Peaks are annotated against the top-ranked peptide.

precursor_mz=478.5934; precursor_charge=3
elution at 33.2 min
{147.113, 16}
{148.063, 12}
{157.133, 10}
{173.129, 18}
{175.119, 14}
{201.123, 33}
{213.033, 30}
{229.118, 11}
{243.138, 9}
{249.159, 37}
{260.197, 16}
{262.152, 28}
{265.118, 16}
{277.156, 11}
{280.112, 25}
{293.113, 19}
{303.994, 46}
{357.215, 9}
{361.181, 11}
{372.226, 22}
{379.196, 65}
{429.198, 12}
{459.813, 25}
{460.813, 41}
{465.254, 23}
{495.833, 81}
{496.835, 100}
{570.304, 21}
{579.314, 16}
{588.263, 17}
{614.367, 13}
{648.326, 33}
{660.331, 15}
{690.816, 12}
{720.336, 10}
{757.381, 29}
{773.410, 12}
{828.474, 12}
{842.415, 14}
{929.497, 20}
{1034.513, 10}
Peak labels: 249.159 -> a2; 465.254 -> y8^2; 372.226 -> y3; 570.304 -> y10-H2O^2; 929.497 -> y8; 147.113 -> y1; 579.314 -> y10^2; 614.367 -> y5; 828.474 -> y7; 277.156 -> b2; 357.215 -> y6^2
Putative peptide: LYEVTDVNKPQK
Confidence: 99%
Formula: C64H104N16O21 | Intensity explained: 21% | Backbone bonds with an ion: 7 of 11 | Neutral mass: 1432.758 Da | Order not shown by the fragments: L1-Y2, E3-V4, N8-K9, P10-Q11

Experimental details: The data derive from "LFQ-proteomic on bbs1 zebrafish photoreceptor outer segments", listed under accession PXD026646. Taxonomy: Danio rerio. Experimental condition: material: photoreceptor outer segments (retina); genotype: bbs1 knockout; time: adult, 5 months; extract: sucrose gradient enriched outer segments. The enzyme used for digestion was trypsin. MS2 spectra: HCD, acquired on Q Exactive HF.